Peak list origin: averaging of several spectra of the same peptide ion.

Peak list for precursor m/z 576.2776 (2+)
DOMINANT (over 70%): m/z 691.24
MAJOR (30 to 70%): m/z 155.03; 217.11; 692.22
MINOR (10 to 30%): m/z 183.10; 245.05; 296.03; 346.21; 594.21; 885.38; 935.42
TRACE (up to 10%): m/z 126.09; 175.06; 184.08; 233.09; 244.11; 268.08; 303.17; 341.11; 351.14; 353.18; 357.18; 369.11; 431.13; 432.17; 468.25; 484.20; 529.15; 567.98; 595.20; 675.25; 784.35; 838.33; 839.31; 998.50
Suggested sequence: ESPFPYQGAR [99%]
Modifications: none
Chemical formula: C52H74N14O16
Fragment annotation: 691.24 (y6); 692.22 (y6 isotope); 217.11 (b2); 346.21 (y6^2); 935.42 (y8); 594.21 (y5); 296.03 (b3-18); 838.33 (y7); 431.13 (y4); 468.25 (y8^2); 175.06 (y1); 839.31 (y7 isotope); 303.17 (y3); 595.20 (y5 isotope); 432.17 (y4 isotope)

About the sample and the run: The sample is from Zea mays. Fragmentation method: HCD. MS2 resolution: low (0.5 m/z tolerance).